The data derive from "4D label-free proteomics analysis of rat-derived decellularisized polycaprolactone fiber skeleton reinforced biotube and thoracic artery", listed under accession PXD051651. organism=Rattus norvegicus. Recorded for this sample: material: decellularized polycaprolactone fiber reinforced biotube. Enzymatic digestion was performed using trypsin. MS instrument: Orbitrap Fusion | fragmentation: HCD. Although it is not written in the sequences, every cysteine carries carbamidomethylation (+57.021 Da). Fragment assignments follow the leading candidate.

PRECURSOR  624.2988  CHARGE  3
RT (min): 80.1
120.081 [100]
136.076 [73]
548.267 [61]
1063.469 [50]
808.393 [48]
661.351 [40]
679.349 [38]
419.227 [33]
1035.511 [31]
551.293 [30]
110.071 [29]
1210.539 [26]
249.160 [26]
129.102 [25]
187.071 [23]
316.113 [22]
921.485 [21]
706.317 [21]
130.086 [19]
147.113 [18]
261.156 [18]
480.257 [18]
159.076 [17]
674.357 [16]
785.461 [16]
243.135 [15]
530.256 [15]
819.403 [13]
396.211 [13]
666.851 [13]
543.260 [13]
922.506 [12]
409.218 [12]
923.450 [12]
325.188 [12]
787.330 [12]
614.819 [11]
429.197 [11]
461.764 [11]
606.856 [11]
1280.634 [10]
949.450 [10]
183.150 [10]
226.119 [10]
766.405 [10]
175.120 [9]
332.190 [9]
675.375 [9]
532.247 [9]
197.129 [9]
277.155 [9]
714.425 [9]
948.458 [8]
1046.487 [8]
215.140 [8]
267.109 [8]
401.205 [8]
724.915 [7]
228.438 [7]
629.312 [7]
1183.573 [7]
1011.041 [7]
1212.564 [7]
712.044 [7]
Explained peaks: y1 (147.113), y2 (261.156), y3 (332.190), y4 (419.227), y5 (548.267), y6 (661.351), y8 (923.450), b2 (277.155), b4 (543.260), b5 (706.317), b6 (819.403), b7 (948.458), b8 (1063.469), b8^2+ (532.247), b9 (1210.539), y1-H2O (129.102), y1-NH3 (130.086), y5-H2O (530.256), b6-H2O^2+ (401.205), a2 (249.160), int. SA (159.076), int. IE-CO (215.140), int. IE (243.135), int. EH (267.109), imm(H) (110.071), imm(F) (120.081), imm(Y) (136.076)
First choice: YIEHYLEDFLESANK
Match confidence: firm, 99%
Molecular formula: C86H123N19O28
Precursor error: -2.1 ppm
Bonds covered: 12 of 14
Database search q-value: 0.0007
Protein: N-acetyllactosaminide alpha-1,3-galactosyltransferase (Ggta1, Q3L7M0)
Protein's organism: Rattus norvegicus